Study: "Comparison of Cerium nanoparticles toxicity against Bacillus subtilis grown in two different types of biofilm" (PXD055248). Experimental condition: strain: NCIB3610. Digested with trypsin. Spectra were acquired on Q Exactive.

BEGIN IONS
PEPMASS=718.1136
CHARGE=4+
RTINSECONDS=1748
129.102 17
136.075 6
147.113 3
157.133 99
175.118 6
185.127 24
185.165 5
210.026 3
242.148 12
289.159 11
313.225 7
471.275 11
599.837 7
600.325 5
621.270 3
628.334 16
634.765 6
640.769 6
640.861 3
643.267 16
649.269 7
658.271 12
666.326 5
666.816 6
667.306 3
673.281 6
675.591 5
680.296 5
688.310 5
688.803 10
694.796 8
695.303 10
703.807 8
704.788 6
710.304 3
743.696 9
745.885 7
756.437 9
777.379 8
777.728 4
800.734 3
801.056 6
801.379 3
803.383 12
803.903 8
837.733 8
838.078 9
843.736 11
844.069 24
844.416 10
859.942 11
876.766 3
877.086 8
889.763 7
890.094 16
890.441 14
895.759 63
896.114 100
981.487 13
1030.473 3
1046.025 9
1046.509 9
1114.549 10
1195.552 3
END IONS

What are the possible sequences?
AIGVEATHEGSVLDYEAADGKKPLENR
How sure: confident

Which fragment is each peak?
136.075	Y immonium
157.133	a2
175.118	y1
185.127	b2
242.148	b3
289.159	y2
471.275	y8^2+
599.837	y11^2+
628.334	y5
745.885	y13^2+
756.437	y6
800.734	y22^3+
803.383	y14^2+
843.736	y23^3+
844.069	y23^3+ isotope
859.942	y15^2+
876.766	y24^3+
890.441	b9-H2O
895.759	y25^3+
981.487	y18^2+
1046.025	y19^2+
1114.549	y20^2+

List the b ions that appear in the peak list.
b2 and b3.

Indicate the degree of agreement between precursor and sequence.
The m/z should be 718.1136 in theory, so the error is 0.0 ppm.

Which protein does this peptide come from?
Choline dehydrogenase (gbsB, P71017), residues 116 to 142.

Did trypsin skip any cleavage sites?
The number of missed sites is 1: after K21.